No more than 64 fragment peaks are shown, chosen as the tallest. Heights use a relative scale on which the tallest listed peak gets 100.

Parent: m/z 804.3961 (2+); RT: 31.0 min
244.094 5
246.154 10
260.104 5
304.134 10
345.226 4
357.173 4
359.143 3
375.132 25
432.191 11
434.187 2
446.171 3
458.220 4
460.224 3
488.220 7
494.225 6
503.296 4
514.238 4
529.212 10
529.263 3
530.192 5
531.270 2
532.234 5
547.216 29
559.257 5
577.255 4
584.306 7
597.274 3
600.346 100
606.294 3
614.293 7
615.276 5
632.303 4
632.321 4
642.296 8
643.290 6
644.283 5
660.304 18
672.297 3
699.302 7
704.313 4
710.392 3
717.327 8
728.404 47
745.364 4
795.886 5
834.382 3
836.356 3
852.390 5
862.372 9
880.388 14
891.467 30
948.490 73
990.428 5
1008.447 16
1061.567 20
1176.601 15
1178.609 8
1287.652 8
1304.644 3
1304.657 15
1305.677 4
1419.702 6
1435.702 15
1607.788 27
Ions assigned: 600.35 -> y6, 948.49 -> y9, 728.40 -> y7, 891.47 -> y8, 547.22 -> b5, 1607.79 -> parent, 375.13 -> internal-MQD, 1061.57 -> y10, 660.30 -> b6, 1008.45 -> b9, 1176.60 -> y11, 1304.66 -> y12, 1435.70 -> y13, 880.39 -> b8, 432.19 -> b4, 304.13 -> b3, 529.21 -> b5-H2O, 246.15 -> y2, 862.37 -> b8-H2O, 717.33 -> b7, 642.30 -> b6-H2O, 488.22 -> internal-MQDL, 852.39 -> a8, 990.43 -> b9-H2O, 530.19 -> b5-NH3, 795.89 -> parent-NH3++, 260.10 -> internal-MQ, 244.09 -> internal-QD, 503.30 -> y5, 632.30 -> a6, 745.36 -> y14-NH3++, 345.23 -> y3, 710.39 -> y7-H2O, 446.17 -> internal-AMQD
Matches: {"TAMQDLGYQPSAVAR": "99%"}
Modified residues: none; Chemical formula: C68H110N20O23S; Error: +0.2 ppm; Matched intensity: 81%; Backbone bonds with an ion: 11 of 14; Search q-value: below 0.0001; Protein: LacI-family transcriptional regulator (CCNA_01020, A0A0H3C5A4); Location: 38-52; Taxon: Caulobacter vibrioides

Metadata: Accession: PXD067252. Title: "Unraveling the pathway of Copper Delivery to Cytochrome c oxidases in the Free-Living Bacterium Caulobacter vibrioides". organism=Caulobacter vibrioides NA1000. Sample conditions: strain: NA1000; material: whole cells. Proteolysis was carried out with trypsin. The data come from timsTOF Pro.